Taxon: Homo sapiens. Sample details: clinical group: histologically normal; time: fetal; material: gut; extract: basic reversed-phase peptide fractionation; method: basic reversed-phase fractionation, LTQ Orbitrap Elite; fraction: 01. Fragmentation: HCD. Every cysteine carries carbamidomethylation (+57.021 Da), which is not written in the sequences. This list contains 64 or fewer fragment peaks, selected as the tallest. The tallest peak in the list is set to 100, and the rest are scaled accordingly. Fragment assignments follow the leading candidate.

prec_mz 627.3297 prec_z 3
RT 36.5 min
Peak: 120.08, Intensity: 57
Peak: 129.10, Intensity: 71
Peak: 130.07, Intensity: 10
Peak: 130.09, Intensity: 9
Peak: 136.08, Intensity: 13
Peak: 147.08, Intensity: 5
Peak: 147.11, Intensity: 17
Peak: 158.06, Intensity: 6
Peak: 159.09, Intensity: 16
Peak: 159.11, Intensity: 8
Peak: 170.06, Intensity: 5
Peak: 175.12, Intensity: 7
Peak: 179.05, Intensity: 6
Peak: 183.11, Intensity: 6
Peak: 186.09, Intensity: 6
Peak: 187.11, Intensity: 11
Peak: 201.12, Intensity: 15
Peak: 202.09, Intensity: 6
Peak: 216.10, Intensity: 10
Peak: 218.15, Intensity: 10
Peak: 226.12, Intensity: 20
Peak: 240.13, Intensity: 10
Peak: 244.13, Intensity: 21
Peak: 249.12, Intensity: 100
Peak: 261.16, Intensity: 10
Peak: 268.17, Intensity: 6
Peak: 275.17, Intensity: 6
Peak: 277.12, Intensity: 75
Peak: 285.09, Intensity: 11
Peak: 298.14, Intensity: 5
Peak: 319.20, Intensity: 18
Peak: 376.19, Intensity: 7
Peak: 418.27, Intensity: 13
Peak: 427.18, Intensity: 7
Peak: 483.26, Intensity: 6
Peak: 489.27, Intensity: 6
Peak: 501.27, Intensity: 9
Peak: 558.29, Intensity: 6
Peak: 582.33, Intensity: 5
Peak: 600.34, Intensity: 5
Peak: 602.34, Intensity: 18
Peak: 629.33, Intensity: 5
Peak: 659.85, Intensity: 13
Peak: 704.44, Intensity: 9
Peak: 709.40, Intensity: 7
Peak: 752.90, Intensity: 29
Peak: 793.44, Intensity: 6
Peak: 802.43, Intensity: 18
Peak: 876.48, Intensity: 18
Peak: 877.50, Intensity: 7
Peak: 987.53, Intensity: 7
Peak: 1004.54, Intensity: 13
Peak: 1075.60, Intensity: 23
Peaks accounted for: 147.11 = y1 +K | 218.15 = y2 +A | 319.20 = y3 +T | 418.27 = y4 +V | 876.48 = y9 | 1004.54 = y10 +Q | 602.34 = y12++ +KA | 659.85 = y13++ +D | 752.90 = y15++ +SV | 802.43 = y16++ +V | 277.12 = b2 +FE | 376.19 = b3 +V | 129.10 = y1-H2O | 130.09 = y1-NH3 | 201.12 = y2-NH3 | 249.12 = a2 | 159.11 = internal-VS-CO | 187.11 = internal-VS | 244.13 = internal-DK | 120.08 = immonium F
Possible sequences:
  FEVSVDKAQGDASKVTAK: almost certain, 99%
Chemical formula: C81H134N22O29; Calculated mass: 1878.9687 Da; Mass error: -0.8 ppm; Bond coverage: 10 of 17; Source protein: Filamin-B (FLNB, O75369); Species: Homo sapiens